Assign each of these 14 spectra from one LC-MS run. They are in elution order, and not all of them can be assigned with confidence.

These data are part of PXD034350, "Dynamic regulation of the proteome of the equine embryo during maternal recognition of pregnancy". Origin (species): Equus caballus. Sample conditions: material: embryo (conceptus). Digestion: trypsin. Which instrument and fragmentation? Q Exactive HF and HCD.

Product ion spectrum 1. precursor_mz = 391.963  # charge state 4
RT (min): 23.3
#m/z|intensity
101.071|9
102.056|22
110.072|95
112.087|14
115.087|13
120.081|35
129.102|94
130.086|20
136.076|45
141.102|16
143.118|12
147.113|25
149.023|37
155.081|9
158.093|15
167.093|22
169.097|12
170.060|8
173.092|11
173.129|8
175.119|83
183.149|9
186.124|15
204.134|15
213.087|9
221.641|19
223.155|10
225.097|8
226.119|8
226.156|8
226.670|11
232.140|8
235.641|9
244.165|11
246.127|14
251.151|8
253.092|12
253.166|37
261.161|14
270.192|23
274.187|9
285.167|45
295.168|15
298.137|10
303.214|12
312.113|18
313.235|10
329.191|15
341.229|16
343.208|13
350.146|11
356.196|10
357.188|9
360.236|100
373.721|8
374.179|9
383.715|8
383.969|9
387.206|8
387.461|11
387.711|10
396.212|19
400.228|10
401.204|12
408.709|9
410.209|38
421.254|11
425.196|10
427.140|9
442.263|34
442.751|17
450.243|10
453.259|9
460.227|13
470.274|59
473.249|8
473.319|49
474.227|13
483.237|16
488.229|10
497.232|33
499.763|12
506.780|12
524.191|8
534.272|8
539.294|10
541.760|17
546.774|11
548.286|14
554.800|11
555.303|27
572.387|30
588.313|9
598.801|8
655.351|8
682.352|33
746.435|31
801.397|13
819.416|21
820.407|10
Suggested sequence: none found
Precursor neutral mass: 1563.823 Da

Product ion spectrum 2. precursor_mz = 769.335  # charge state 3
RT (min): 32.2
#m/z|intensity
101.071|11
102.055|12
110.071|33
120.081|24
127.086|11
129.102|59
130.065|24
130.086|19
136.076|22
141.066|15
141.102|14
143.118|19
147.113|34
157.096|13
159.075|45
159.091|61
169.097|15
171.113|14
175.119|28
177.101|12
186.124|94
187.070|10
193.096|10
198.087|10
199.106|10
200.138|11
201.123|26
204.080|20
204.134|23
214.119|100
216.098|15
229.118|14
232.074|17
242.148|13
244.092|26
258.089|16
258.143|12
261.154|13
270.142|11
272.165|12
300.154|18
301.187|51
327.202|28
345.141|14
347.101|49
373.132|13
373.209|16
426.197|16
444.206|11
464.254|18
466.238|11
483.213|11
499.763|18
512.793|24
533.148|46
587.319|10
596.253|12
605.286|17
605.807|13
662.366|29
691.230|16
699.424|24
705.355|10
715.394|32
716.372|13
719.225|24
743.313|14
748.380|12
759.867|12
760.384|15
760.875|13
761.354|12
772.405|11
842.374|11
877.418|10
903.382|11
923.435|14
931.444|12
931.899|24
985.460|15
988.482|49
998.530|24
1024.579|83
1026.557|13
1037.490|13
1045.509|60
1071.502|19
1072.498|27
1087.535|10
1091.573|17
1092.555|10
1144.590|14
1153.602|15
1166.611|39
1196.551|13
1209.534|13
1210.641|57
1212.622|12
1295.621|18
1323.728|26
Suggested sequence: VGTGEPC[Carbamidomethyl]C[Carbamidomethyl]DWVGSEGAGH[Carbamidomethyl]FVK
Posterior probability: 50%
Alternatives: VGTGEPC[Carbamidomethyl]C[Carbamidomethyl]D[Carbamidomethyl]WVGSEGAGHFVK (10%); VGTGEPC[Carbamidomethyl]C[Carbamidomethyl]DWVGSE[Carbamidomethyl]GAGHFVK (5%); something else (35%)
The fragments leave the site open.
Precursor neutral mass: 2304.983 Da
Assignments for the leading candidate: imm W 159.09, y(10) 1045.51, a(2) 129.10, y(9) 988.48, internal PC[Carbamidomethyl]C[Carbamidomethyl]D 533.15, y(1) 147.11, imm H 110.07, y(6) 715.39, y(16)^2 931.90, imm F 120.08, internal PC[Carbamidomethyl]C[Carbamidomethyl]DW 719.23, y(1)-17 130.09, b(5)-18 426.20, internal GTG 216.10, y(11) 1144.59, internal GTGE 345.14, b(2) 157.10, imm E 102.06, b(3) 258.14, y(7) 772.41, b(5) 444.21, y(4) 587.32, internal GTG-18 198.09

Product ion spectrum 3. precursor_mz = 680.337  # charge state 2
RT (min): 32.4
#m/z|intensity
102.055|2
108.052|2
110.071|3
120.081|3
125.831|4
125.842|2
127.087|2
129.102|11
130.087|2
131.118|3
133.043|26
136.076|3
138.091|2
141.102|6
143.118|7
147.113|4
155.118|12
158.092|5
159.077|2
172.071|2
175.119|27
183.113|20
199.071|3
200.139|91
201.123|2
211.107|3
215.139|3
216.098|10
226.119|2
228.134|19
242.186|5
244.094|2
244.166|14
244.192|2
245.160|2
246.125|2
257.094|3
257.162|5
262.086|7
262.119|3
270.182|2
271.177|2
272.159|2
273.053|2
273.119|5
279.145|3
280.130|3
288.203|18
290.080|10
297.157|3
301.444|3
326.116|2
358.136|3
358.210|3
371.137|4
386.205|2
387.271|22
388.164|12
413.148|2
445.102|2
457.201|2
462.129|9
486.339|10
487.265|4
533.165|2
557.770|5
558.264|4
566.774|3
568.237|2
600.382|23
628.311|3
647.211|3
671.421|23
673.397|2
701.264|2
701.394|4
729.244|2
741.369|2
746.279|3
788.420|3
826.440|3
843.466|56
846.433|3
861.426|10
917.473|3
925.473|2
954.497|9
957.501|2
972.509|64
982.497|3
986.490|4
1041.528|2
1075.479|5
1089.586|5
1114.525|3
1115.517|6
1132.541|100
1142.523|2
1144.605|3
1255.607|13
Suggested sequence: NLC[Carbamidomethyl]ED[Carbamidomethyl]ANVVLR
Posterior probability: 75%
Alternatives: something else (25%)
Precursor neutral mass: 1358.659 Da
Assignments: y(9) 1132.54, a(2) 200.14, y(8) 972.51, y(7) 843.47, y(1) 175.12, imm C(cam) 133.04, y(5) 600.38, y(6) 671.42, y(3) 387.27, b(2) 228.13, y(2) 288.20, b(3) 388.16, internal C[Carbamidomethyl]E 290.08, internal D[Carbamidomethyl]A-28 216.10, y(4) 486.34, internal C[Carbamidomethyl]ED[Carbamidomethyl] 462.13, y(8)-18 954.50, internal C[Carbamidomethyl]E-28 262.09, y(9)-17 1115.52, y(9)-18^2 557.77, y(1)-17 158.09, b(3)-17 371.14, y(9)-17^2 558.26, y(9)^2 566.77, internal D[Carbamidomethyl]AN 358.14, y(9)-18 1114.53, y(7)-17 826.44, b(2)-17 211.11, y(2)-17 271.18, internal C[Carbamidomethyl]ED[Carbamidomethyl]A 533.17, imm E 102.06, internal D[Carbamidomethyl]ANV 457.20, internal D[Carbamidomethyl]A 244.09

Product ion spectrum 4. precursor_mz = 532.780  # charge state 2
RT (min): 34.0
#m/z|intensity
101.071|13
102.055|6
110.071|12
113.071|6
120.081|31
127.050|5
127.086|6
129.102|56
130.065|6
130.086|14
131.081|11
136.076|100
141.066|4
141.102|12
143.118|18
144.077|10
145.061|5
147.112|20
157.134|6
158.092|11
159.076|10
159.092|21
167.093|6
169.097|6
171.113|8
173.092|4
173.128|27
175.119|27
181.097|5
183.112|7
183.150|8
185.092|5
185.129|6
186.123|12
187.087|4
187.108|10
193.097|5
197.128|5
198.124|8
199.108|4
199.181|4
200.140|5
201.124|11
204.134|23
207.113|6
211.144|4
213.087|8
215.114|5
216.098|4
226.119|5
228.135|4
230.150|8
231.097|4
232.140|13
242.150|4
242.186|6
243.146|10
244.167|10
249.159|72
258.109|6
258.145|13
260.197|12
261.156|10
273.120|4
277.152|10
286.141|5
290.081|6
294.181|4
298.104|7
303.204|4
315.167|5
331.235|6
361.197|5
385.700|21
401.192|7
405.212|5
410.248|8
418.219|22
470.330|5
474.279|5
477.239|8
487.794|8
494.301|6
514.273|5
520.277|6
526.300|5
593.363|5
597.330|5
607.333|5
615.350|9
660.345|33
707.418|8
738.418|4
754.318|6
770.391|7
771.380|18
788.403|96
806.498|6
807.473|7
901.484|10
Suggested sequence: YIQE[Carbamidomethyl]LWR
Posterior probability: 70%
Alternatives: something else (30%)
Precursor neutral mass: 1063.545 Da
Assignments: imm Y 136.08, y(5) 788.40, a(2) 249.16, y(4) 660.35, y(1) 175.12, y(5)-18^2 385.70, imm W 159.09, y(5)-17 771.38, imm Q 101.07, y(1)-17 158.09, b(2) 277.15, y(6) 901.48, y(5)-18 770.39, b(3) 405.21, y(2) 361.20, y(3) 474.28

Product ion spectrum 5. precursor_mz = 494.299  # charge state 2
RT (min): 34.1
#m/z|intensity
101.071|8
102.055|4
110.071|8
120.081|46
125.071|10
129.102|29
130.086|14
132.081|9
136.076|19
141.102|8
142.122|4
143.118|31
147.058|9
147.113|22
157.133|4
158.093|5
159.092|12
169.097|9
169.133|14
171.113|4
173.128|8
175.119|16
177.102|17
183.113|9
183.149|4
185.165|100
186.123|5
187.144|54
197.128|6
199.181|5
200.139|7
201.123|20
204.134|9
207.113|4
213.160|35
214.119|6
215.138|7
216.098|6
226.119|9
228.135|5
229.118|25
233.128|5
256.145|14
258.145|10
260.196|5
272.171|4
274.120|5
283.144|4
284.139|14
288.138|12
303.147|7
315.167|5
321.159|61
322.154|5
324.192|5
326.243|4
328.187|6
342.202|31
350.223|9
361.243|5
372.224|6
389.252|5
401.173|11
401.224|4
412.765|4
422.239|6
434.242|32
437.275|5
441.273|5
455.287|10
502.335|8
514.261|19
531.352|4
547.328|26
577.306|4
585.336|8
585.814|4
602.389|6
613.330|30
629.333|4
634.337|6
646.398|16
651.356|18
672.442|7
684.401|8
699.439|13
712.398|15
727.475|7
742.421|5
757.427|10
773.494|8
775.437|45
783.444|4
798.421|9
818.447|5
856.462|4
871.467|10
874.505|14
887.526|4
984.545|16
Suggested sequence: VNTGLLTLR picked at isotope +1
Posterior probability: 65%
Alternatives: something else (35%)
Precursor neutral mass: 986.583 Da (M+1 peak)
Assignments: y(1) 175.12, y(7) 773.49, y(4) 502.34, y(6) 672.44, y(3)-17 372.22, b(2) 214.12, b(3) 315.17, y(3) 389.25, y(1)-17 158.09, a(2) 186.12, y(8) 887.53

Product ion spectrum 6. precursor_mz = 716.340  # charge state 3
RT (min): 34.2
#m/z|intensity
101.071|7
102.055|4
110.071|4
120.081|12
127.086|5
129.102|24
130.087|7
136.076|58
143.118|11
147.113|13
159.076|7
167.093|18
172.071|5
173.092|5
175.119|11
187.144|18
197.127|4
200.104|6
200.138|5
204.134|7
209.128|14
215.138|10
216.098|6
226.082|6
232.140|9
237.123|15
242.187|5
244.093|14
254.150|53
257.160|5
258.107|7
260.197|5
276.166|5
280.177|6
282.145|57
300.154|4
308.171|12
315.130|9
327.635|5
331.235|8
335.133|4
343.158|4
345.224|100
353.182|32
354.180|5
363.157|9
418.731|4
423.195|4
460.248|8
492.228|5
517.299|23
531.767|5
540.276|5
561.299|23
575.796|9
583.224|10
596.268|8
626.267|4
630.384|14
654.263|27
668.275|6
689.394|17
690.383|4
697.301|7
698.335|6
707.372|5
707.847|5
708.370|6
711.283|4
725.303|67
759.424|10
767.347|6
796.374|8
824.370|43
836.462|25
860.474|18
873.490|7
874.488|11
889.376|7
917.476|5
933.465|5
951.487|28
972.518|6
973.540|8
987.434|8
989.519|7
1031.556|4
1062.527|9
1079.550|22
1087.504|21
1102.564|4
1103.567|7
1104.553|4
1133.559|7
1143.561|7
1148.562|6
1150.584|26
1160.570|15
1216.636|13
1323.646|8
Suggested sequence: H[Carbamidomethyl]IDC[Carbamidomethyl]AAVYGNETEIGEALK
Posterior probability: 45%
Alternatives: [Carbamidomethyl]-HIDC[Carbamidomethyl]AAVYGNETEIGEALK (25%); something else (30%)
The fragments leave the site open.
Precursor neutral mass: 2145.998 Da
Assignments for the leading candidate: b(6) 725.30, imm Y 136.08, internal EIG-18 282.15, b(7) 824.37, b(5) 654.26, y(1)-18 129.10, y(5) 517.30, y(8) 860.47, a(1) 167.09, y(11) 1160.57, y(6) 630.38, y(1) 147.11, b(2) 308.17, y(7) 759.42, b(4) 583.22, b(6)^2 363.16, a(7) 796.37, y(12) 1323.65, y(3) 331.24, b(8) 987.43, y(1)-17 130.09, y(9) 989.52, y(10) 1103.57, internal GEA 258.11, y(11)-17 1143.56, a(2) 280.18, y(2) 260.20, y(2)-18 242.19, b(5)^2 327.64, internal YGN 335.13, internal EIG 300.15, b(3) 423.20, imm H 110.07, imm E 102.06, a(5) 626.27

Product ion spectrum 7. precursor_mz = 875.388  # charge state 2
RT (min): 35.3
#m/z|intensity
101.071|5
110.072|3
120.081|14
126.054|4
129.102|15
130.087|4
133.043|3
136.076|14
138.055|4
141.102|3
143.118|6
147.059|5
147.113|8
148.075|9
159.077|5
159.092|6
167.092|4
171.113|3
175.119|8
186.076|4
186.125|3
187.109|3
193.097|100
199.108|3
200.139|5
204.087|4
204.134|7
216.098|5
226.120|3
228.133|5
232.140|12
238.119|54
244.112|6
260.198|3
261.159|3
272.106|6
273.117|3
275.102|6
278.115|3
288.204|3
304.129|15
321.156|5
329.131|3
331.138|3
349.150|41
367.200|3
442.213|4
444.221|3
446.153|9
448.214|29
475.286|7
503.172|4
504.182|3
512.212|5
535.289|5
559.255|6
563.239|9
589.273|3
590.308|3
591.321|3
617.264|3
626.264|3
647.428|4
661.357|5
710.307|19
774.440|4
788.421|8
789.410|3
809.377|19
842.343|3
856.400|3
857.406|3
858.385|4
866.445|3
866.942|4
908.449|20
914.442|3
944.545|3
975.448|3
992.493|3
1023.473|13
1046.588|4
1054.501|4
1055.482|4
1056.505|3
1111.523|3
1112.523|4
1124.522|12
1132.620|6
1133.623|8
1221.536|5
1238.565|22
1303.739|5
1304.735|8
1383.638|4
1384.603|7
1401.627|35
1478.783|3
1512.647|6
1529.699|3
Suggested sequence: [Carbamidomethyl]-YQYNTDVVFDSEGR
Posterior probability: 85%
Alternatives: something else (15%)
Share of listed intensity explained: 52%
Precursor neutral mass: 1748.761 Da
Order not shown by the fragments: S11-E12
Assignments: a(1) 193.10, b(2) 349.15, y(12) 1401.63, y(4) 448.21, y(11) 1238.57, y(8) 908.45, y(6) 710.31, y(7) 809.38, imm F 120.08, imm Y 136.08, y(9) 1023.47, y(10) 1124.52, y(2) 232.14, y(5) 563.24, y(1) 175.12, y(12)-17 1384.60, y(13)-17 1512.65, a(2) 321.16, b(3) 512.21, imm Q 101.07, y(11)-17 1221.54, internal NT 216.10, b(2)-18 331.14, internal YN 278.12, y(13) 1529.70

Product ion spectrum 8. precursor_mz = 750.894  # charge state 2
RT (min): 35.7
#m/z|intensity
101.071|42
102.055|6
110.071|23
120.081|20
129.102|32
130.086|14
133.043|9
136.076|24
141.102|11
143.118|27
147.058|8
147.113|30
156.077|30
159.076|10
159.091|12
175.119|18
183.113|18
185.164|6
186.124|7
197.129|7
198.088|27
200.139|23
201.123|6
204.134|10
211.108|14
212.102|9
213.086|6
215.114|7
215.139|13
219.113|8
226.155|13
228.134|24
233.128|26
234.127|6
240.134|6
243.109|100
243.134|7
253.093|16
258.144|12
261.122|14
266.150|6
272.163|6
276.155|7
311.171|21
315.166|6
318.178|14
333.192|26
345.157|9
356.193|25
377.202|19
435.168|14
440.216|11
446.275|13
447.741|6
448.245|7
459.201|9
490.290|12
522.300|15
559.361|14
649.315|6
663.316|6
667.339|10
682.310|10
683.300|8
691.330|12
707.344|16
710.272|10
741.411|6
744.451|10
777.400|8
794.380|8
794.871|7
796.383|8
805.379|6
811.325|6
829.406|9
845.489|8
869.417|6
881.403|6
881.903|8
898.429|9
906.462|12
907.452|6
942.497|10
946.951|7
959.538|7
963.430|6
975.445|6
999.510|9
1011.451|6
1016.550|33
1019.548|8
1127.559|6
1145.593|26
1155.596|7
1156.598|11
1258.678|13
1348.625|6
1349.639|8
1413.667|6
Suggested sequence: [Carbamidomethyl]-ANLEGNTGQLLWK
Posterior probability: 70%
Alternatives: something else (30%)
Precursor neutral mass: 1499.773 Da
Assignments: b(2) 243.11, a(1) 101.07, y(9) 1016.55, y(1)-18 129.10, y(1) 147.11, y(10) 1145.59, y(2) 333.19, b(3) 356.19, y(4) 559.36, y(1)-17 130.09, y(3) 446.28, y(11) 1258.68, imm W 159.09, y(8)-17 942.50, y(7) 845.49, a(2) 215.11, y(8) 959.54, imm E 102.06

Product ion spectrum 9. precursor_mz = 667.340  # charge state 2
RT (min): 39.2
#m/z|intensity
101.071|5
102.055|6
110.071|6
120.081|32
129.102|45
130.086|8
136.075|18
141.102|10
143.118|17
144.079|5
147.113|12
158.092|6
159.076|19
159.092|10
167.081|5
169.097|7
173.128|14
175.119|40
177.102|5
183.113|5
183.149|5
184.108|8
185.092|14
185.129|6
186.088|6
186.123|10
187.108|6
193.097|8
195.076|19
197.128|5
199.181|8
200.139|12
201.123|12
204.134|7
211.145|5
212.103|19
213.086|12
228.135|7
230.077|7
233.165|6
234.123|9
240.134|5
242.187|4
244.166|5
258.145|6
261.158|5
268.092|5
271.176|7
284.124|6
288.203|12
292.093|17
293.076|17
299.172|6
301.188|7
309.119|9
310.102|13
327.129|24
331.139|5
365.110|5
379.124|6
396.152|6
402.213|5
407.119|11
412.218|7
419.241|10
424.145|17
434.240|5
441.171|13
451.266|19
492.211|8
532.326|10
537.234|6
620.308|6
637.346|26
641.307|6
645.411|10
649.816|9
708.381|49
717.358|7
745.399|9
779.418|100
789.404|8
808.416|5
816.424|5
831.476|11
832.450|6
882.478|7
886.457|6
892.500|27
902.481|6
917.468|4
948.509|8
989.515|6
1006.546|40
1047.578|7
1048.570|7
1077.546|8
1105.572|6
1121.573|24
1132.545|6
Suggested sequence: NPDNIAAWYLR picked at isotope +1
Posterior probability: 99%
Alternatives: nothing close
Share of listed intensity explained: 50%
Precursor neutral mass: 1332.665 Da (M+1 peak)
Order not shown by the fragments: N1-P2
Assignments: y(6) 779.42, y(5) 708.38, y(8) 1006.55, y(1) 175.12, y(7) 892.50, y(4) 637.35, b(3) 327.13, y(9) 1121.57, b(2)-17 195.08, y(3) 451.27, b(2) 212.10, imm Y 136.08, b(4)-17 424.15, internal PD-28 185.09, b(4) 441.17, b(3)-17 310.10, y(2) 288.20, internal NI-28 200.14, internal PD 213.09, imm W 159.09, b(3)-18 309.12, a(2) 184.11, internal DN 230.08, y(2)-17 271.18, internal NI 228.14, internal NIA 299.17, y(1)-17 158.09, y(8)-17 989.52, b(5)-17 537.23, internal IA 185.13, y(3)-17 434.24

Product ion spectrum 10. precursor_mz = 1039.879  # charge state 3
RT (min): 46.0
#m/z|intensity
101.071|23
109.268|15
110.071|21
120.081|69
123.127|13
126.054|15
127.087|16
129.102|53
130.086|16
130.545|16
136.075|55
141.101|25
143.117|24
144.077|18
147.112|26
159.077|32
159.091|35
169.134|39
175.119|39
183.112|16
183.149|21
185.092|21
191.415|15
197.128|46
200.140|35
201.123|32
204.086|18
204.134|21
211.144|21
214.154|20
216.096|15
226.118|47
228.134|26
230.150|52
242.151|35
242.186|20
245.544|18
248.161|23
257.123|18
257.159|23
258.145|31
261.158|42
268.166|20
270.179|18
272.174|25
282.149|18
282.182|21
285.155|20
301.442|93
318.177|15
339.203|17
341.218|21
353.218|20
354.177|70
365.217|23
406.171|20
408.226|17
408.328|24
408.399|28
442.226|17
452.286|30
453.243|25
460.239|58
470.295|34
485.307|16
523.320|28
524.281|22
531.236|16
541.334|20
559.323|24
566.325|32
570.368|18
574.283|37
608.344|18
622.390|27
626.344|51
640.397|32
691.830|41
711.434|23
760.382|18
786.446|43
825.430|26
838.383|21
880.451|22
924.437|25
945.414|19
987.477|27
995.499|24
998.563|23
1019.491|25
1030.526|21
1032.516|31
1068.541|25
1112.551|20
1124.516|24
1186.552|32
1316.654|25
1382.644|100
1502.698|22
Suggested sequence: VTVLGVAVAPQQVLSN[Deamidated]GVPVSNFTYNPDTK picked at isotope +2
Posterior probability: 75%
Alternatives: VTVLGVAVAPQ[Deamidated]QVLSNGVPVSNFTYNPDTK picked at isotope +2 (5%); something else (20%)
Precursor neutral mass: 3116.615 Da (M+2 peak)
Assignments for the leading candidate: y(12) 1382.64, internal PQQ 354.18, imm F 120.08, y(4) 460.24, imm Y 136.08, y(1)-18 129.10, y(2)-18 230.15, y(12)^2 691.83, y(5) 574.28, internal AVA 242.15, b(5) 470.30, b(2) 201.12, y(10) 1186.55, internal PQQVL 566.33, b(7) 640.40, y(19)-17^2 1032.52, b(5)-18 452.29, b(7)-18 622.39, internal GVA 228.13, y(1) 147.11, internal PQQV 453.24, y(2) 248.16, imm Q 101.07, internal QVL 341.22, y(7) 838.38, b(3)-18 282.18, internal VAP 268.17, internal GVPV 353.22, internal VLG 270.18, internal AVAP 339.20, y(4)-18 442.23, y(1)-17 130.09, b(2)-18 183.11

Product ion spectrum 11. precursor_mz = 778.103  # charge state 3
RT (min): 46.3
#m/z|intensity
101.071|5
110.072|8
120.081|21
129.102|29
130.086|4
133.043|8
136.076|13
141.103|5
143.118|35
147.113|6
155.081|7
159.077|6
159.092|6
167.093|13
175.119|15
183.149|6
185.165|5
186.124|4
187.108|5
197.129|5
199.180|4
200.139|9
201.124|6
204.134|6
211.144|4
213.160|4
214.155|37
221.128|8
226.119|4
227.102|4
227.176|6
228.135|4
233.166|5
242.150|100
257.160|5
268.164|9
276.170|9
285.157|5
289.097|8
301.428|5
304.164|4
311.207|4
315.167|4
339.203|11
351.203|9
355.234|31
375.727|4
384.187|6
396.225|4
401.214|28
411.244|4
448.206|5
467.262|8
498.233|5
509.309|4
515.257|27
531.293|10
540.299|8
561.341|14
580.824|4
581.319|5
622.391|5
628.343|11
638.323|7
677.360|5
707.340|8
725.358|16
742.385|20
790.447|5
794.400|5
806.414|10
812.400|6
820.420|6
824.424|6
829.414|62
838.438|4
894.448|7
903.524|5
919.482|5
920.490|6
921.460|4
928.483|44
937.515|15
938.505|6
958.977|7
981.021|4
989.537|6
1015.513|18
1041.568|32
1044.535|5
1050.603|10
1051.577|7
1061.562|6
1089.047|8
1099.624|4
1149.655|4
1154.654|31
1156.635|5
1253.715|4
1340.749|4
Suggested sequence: [Carbamidomethyl]-IALPGLAGAGNSVLLVSNLNPER
Posterior probability: 70%
Alternatives: something else (30%)
Precursor neutral mass: 2331.287 Da
Assignments: b(2) 242.15, y(7) 829.41, y(8) 928.48, a(2) 214.16, a(1) 143.12, y(9) 1041.57, y(10) 1154.65, b(3) 355.23, y(3) 401.21, y(4) 515.26, y(6) 742.39, y(6)-17 725.36, y(1) 175.12, internal ALPG 339.20, y(5) 628.34, internal NL-28 200.14, internal LPG 268.16, internal PGLAGA 467.26, internal PG 155.08, internal LL 227.18, y(3)-17 384.19, y(20)^2 989.54, internal LP-28 183.15, y(4)-17 498.23, internal VL-28 185.17, b(6) 622.39, internal SV 187.11, y(20)-17^2 981.02, internal LL-28 199.18, y(11) 1253.72, internal NL 228.14, b(5) 509.31, y(2) 304.16, internal VL 213.16, internal LP 211.14, internal PGLAG 396.23, y(12) 1340.75, internal SNL 315.17, internal PE 227.10

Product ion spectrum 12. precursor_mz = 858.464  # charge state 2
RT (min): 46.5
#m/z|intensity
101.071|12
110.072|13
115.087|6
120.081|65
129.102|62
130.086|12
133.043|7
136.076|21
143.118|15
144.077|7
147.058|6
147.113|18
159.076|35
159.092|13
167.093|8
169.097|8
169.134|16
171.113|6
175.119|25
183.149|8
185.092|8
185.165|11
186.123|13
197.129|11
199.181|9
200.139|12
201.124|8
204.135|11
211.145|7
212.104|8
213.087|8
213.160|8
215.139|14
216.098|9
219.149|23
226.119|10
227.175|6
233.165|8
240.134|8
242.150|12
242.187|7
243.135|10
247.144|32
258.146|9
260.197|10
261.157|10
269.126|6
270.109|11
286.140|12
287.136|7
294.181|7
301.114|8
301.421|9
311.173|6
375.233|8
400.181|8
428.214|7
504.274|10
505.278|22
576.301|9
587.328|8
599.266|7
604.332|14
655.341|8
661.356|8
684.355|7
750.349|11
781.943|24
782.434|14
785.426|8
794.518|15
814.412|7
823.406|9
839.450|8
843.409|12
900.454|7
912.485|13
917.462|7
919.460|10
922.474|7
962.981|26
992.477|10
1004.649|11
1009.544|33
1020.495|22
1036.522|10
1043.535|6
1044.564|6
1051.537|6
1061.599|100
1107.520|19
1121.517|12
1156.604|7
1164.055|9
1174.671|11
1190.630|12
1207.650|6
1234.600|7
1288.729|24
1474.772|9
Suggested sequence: AAVE[Carbamidomethyl]NLPTFLVELSR
Posterior probability: 90%
Alternatives: nothing close
Share of listed intensity explained: 23%
Precursor neutral mass: 1714.913 Da
Order not shown by the fragments: A1-V3, P7-V11, L13-S14
Assignments: y(9) 1061.60, imm F 120.08, y(1) 175.12, y(11) 1288.73, b(3) 242.15, y(10) 1174.67, y(4) 504.27, y(12) 1474.77, internal VE[Carbamidomethyl]N 400.18, b(6) 655.34, y(3) 375.23, b(4) 428.21, a(2) 115.09, y(9)-17 1044.56

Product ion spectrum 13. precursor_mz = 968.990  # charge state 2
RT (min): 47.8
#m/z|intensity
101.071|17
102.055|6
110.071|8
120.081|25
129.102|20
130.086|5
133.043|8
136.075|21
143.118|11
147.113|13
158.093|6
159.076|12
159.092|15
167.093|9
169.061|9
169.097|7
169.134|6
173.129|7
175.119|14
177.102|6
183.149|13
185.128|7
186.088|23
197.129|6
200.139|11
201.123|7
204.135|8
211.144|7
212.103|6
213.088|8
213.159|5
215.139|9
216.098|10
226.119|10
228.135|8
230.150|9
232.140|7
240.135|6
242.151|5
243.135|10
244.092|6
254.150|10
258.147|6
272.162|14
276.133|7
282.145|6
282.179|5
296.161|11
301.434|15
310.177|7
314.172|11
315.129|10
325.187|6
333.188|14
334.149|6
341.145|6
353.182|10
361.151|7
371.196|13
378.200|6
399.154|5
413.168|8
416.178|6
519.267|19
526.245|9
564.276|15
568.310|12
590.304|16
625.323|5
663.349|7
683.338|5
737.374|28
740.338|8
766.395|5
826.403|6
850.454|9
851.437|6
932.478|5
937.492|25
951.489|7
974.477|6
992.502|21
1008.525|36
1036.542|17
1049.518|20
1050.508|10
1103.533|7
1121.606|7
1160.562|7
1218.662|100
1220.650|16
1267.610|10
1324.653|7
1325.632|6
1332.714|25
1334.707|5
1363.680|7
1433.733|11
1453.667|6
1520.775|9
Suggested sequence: [Carbamidomethyl]-EIALWFQPEELVDYK
Posterior probability: 50%
Alternatives: E[Carbamidomethyl]IALWFQPEELVDYK (20%); something else (30%)
The fragments leave the site open.
Precursor neutral mass: 1935.965 Da
Assignments for the leading candidate: imm F 120.08, imm Y 136.08, y(8) 992.50, y(1)-18 129.10, imm Q 101.07, imm W 159.09, a(2) 272.16, b(3) 371.20, y(1) 147.11, a(1) 159.08, b(3)-18 353.18, y(10) 1267.61, y(2) 310.18, y(9)-17 1103.53, b(2)-18 282.15, imm E 102.06, y(8)-18 974.48, y(1)-17 130.09, y(6) 766.40

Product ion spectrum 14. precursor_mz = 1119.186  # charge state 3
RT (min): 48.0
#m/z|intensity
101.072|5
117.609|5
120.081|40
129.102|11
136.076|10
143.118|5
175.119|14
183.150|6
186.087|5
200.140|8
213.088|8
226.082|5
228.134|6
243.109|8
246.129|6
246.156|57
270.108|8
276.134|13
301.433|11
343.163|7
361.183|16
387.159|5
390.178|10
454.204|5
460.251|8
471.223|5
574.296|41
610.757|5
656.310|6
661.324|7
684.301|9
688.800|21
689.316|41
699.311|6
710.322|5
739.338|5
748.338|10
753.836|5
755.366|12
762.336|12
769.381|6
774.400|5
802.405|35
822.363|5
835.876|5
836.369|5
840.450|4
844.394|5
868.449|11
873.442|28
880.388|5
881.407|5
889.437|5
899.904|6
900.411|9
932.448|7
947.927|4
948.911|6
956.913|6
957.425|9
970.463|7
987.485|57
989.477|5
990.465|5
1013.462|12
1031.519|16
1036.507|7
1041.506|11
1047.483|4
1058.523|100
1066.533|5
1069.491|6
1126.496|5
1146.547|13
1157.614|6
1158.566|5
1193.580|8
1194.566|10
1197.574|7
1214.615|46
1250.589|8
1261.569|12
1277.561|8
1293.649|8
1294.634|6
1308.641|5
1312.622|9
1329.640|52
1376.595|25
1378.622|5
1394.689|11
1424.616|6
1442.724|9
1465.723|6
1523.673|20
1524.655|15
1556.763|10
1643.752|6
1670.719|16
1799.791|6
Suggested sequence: VGPDTERIYDDDFFQNLDGVANALDNVDAR picked at isotope +1
Posterior probability: 90%
Alternatives: nothing close
Share of listed intensity explained: 74%
Precursor neutral mass: 3354.536 Da (M+1 peak)
Order not shown by the fragments: V1-R7, G19-V20
Assignments: y(10) 1058.52, y(2) 246.16, y(9) 987.49, y(13) 1329.64, y(12) 1214.62, y(5) 574.30, y(6) 689.32, imm F 120.08, y(7) 802.41, y(8) 873.44, b(12) 1376.60, b(12)^2 688.80, b(13) 1523.67, b(9) 1031.52, y(3) 361.18, b(14) 1670.72, y(1) 175.12, internal FQ 276.13, b(10) 1146.55, b(13)^2 762.34, b(7) 755.37, b(17)^2 1013.46, b(11) 1261.57, a(2) 129.10, y(10)-17 1041.51, b(8) 868.45, y(15) 1556.76, internal FQN 390.18, imm Y 136.08, y(13)-17 1312.62, y(14) 1442.72, b(15)^2 iso1 900.41, internal PD 213.09, internal QN 243.11, y(4) 460.25, internal NL-28 200.14, internal GPD 270.11, internal NLD 343.16, y(12)-17 1197.57, y(9)-17 970.46, y(13)-18^2 656.31, b(16)^2 956.91, internal NL 228.13, b(15)^2 899.90, internal QNLD 471.22, internal AN 186.09, imm Q 101.07, b(14)^2 835.88, b(16)-18^2 947.93